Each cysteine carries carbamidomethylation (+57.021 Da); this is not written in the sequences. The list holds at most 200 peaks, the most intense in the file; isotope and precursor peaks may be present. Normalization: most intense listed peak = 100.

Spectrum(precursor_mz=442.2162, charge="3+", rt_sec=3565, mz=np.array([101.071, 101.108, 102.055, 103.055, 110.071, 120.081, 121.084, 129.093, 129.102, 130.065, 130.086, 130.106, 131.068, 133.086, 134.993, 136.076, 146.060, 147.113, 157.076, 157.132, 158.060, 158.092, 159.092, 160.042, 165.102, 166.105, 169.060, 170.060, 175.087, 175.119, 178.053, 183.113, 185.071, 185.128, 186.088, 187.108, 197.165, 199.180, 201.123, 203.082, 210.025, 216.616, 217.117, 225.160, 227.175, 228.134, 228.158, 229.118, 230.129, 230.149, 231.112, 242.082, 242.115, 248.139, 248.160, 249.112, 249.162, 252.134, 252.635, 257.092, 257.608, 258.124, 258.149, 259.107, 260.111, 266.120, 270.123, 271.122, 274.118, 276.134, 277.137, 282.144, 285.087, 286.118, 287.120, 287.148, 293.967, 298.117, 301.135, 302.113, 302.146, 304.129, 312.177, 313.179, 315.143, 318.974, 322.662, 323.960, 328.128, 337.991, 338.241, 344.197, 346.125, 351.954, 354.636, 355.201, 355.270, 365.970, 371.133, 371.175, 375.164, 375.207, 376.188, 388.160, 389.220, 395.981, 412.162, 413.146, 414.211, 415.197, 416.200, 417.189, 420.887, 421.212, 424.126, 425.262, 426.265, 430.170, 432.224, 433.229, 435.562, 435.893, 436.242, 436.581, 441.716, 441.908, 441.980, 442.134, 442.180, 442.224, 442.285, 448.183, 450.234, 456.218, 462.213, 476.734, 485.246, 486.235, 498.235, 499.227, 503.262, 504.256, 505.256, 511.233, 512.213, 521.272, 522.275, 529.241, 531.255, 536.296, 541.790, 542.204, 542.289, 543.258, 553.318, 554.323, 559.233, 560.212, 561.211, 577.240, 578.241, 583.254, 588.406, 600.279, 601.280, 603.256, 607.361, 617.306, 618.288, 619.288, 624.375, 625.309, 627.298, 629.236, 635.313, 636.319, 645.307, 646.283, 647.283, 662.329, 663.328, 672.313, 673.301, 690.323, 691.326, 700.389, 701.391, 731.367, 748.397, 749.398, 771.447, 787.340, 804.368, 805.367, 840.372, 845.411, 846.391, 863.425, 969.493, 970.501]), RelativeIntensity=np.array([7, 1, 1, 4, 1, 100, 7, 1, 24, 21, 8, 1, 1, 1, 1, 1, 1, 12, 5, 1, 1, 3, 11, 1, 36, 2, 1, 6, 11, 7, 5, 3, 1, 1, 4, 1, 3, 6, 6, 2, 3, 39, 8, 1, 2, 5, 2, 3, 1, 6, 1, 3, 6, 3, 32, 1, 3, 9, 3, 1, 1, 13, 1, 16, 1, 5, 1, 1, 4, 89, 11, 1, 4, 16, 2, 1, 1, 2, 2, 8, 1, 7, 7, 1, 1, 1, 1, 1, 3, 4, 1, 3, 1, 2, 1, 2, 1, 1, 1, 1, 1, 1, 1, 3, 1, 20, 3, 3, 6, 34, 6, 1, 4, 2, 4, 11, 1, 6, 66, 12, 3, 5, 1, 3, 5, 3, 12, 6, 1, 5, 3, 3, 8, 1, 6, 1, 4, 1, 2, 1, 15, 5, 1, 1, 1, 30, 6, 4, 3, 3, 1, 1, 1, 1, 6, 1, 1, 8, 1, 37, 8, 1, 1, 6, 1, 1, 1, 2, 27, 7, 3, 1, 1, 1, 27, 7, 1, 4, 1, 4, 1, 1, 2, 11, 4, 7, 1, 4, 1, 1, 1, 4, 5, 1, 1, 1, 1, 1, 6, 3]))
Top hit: FQWDLNAW(+15.99)TK, high
PTMs: oxidation on W8; Chemical formula: C63H85N15O17; Calculated monoisotopic mass: 1323.6248 Da; Bond coverage: 8 of 9; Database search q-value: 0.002; Protein's organism: Homo sapiens; Precursor neutral mass: 1323.627 Da; Stretches of unproven order: F1-Q2
Assignments: immonium Q 101.071; immonium K 101.108; immonium F 120.081; immonium F isotope 121.084; y1-H2O 129.102; y1-NH3 130.086; y1-H2O isotope 130.106; y1 147.113; int(NA-CO) 158.092; immonium W 159.092; int(NA) 186.088; int(DL-CO) 201.123; y3-H2O 2+ 216.616; y3-H2O 2+ isotope 217.117; int(LN) 228.134; int(DL) 229.118; y2-H2O 230.149; a2 248.139; y2 248.160; y2 isotope 249.162; y4-H2O 2+ 252.134; y4-H2O 2+ isotope 252.635; b2-H2O 258.124; b2-NH3 259.107; b2-NH3 isotope 260.111; int(AW(+15.99)) 274.118; b2 276.134; b2 isotope 277.137; int(W(+15.99)T-H2O) 286.118; int(W(+15.99)T-H2O) isotope 287.120; int(QW-CO) 287.148; int(WD) 302.113; int(W(+15.99)T) 304.129; int(QW) 315.143; int(AW(+15.99)T) 375.164; int(NAW(+15.99)) 388.160; int(WDL) 415.197; int(WDL) isotope 416.200; int(QWD) 430.170; y3-H2O 432.224; y3-H2O isotope 433.229; y3 450.234; b3 462.213; y4-H2O 503.262; y4 521.272; y4 isotope 522.275; int(WDLN) 529.241; int(QWDL) 543.258; b4-H2O 559.233; b4-NH3 560.212; b4-NH3 isotope 561.211; b4 577.240; b4 isotope 578.241; y5-H2O 617.306; y5-NH3 618.288; y5-NH3 isotope 619.288; y5 635.313; y5 isotope 636.319; a5 662.329; a5 isotope 663.328; b5-H2O 672.313; b5-NH3 673.301; b5 690.323; b5 isotope 691.326; y6-NH3 731.367; y6 748.397; y6 isotope 749.398; b6-NH3 787.340; b6 804.368; b6 isotope 805.367; y7-H2O 845.411; y7-NH3 846.391; y7 863.425

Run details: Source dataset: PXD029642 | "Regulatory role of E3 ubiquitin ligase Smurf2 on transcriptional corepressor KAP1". The sample under study is from Homo sapiens. The proteins underwent trypsin digestion. Which instrument and fragmentation? Q Exactive and HCD.